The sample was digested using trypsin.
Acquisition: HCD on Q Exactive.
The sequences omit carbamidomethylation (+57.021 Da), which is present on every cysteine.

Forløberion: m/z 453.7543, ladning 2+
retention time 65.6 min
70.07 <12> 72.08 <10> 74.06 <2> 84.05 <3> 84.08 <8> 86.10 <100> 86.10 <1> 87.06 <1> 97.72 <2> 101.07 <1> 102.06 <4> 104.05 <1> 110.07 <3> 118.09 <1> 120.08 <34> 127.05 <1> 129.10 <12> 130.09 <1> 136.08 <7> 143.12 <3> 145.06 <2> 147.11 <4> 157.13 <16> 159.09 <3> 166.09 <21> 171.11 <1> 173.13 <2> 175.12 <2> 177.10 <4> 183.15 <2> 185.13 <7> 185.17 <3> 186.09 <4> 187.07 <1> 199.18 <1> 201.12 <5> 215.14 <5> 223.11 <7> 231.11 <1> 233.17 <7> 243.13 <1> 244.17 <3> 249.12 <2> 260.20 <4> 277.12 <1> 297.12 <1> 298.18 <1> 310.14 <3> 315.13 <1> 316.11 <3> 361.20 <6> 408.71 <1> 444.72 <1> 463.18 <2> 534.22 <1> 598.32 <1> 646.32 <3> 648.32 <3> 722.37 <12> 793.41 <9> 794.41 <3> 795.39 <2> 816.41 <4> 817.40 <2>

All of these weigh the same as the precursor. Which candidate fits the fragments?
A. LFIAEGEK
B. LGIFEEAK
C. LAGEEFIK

LAGEEFIK, listed as C.

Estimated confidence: 0.90
Annotation:
mz,ion
147.11,y1 +K
260.20,y2 +I
722.37,y6
793.41,y7 +A
185.13,b2 +LA
129.10,y1-H2O
130.09,y1-NH3
648.32,y5-NH3
157.13,a2
187.07,int(GE)
249.12,int(EF-CO)
277.12,int(EF)
316.11,int(GEE)
463.18,int(GEEF)
84.05,imm E-H2O
84.08,imm K-NH3
86.10,imm L/I
102.06,imm E
120.08,imm F